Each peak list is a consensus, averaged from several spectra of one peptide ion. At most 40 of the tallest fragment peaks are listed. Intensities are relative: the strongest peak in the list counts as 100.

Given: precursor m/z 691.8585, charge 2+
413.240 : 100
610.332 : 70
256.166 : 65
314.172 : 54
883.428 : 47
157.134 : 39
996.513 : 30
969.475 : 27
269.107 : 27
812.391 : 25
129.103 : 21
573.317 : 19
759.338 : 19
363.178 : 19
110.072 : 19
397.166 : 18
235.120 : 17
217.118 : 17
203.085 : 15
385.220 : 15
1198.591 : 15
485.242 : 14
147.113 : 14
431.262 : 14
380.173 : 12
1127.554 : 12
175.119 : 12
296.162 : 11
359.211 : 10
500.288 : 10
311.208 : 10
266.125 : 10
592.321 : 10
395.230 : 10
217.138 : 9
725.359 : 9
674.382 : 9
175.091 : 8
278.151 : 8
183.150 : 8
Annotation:
y(1): 147.113
y(3): 385.220
y(5): 610.332
y(6): 725.359
y(7): 812.391
y(8): 883.428
y(9): 996.513
y(10): 1127.554
y(11): 1198.591
b(3): 256.166
b(5): 500.288
y(1)-H2O: 129.103
y(5)-H2O: 592.321
a(2): 157.134
int(AM-CO): 175.091
int(AM): 203.085
int(QH): 266.125
int(PQH): 363.178
H immonium: 110.072
Suggested sequence: AIAMLASDPQHTK (prob. 99%)
Matched intensity: 52%

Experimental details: Taxon: Escherichia coli. The fragmentation method was HCD.